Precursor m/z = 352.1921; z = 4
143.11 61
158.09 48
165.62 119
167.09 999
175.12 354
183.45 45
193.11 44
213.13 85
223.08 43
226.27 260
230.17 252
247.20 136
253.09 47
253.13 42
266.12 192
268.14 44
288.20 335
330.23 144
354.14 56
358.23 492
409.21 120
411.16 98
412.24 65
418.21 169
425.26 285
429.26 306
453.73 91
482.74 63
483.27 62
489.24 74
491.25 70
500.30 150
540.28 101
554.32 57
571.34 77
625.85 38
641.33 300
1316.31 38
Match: [+229.1629]-QAAAH[+57.0215]TDHLR [high, 90%]
Elemental formula: C56[13C]4H97N20[15N]O18
Theoretical neutral mass: 1404.7425 Da
Share of listed intensity explained: 68%
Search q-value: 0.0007
Source protein: MICOS complex subunit MIC60 (IMMT, Q16891)
Location: 486-495
Protein's organism: Homo sapiens
Fragment annotation: 158.09 y1-NH3, 175.12 y1, 213.13 y3²⁺, 230.17 tag ion, 253.09 internal-DH, 266.12 internal-AH[+57.0215], 288.20 y2, 330.23 a1, 354.14 internal-TDH, 358.23 b1, 409.21 y6-H2O²⁺, 411.16 internal-H[+57.0215]TD, 412.24 b2-NH3, 418.21 y6²⁺, 425.26 y3, 429.26 b2, 453.73 y7²⁺, 482.74 b7-NH3²⁺, 483.27 b3-NH3, 489.24 y8²⁺, 491.25 b7²⁺, 500.30 b3, 540.28 y4, 571.34 b4, 641.33 y5

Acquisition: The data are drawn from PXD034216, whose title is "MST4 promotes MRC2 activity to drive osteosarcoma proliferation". Species of origin: Homo sapiens. The sample: strain: SaOS-2; material: osteosarcoma cells; tmt mix: MST4 overexpression and empty vector control, three replicates each. Proteins were cut into peptides with trypsin. Fragment spectra were generated by HCD and measured on Orbitrap Fusion.